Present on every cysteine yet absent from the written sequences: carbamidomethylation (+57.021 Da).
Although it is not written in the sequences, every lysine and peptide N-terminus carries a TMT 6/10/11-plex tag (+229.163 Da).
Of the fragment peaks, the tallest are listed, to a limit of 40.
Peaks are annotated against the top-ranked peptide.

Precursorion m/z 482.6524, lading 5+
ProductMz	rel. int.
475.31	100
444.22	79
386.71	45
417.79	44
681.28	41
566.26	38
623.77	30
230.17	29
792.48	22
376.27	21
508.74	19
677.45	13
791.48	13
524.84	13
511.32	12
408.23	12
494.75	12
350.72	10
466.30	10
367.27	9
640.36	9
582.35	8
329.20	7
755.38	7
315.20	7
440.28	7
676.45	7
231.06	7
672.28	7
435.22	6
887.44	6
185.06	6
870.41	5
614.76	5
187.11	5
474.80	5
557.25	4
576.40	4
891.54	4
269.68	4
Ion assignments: 376.27 [y1 +K], 367.27 [y2²⁺ +K], 417.79 [y3²⁺ +T], 475.31 [y4²⁺ +D], 524.84 [y5²⁺ +V], 582.35 [y6²⁺ +D], 329.20 [b4²⁺], 386.71 [b5²⁺ +D], 887.44 [b6 +D], 444.22 [b6²⁺], 508.74 [b7²⁺ +E], 566.26 [b8²⁺ +D], 623.77 [b9²⁺ +D], 681.28 [b10²⁺ +D], 466.30 [y4-H2O²⁺], 440.28 [b2-NH3], 511.32 [b3-NH3], 640.36 [b4-NH3], 755.38 [b5-NH3], 870.41 [b6-NH3], 435.22 [b6-H2O²⁺], 557.25 [b8-H2O²⁺], 614.76 [b9-H2O²⁺], 672.28 [b10-H2O²⁺], 231.06 [int DD], 230.17 [cleaved tag]
Peptide: RAAEDDEDDDVDTKK
Match confidence: 99%
Modifications: only the fixed ones
Matched intensity: 82%
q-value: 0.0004
Protein: Prothymosin alpha (PTMA, P06454)
Position in protein: 90-104
Protein's organism: Homo sapiens
Neutral mass: 2408.226 Da

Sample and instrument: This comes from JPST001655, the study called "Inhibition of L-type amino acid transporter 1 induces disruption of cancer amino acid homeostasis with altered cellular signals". Sample: Homo sapiens. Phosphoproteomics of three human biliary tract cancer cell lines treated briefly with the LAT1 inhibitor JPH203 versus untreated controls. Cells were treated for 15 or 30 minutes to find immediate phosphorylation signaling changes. Sample conditions: material: biliary tract cancer cells; strain: KKU-055; time: 30 min; extract: Fe(III)-IMAC phosphopeptide enrichment. The proteins underwent trypsin digestion. Instrument: Q Exactive.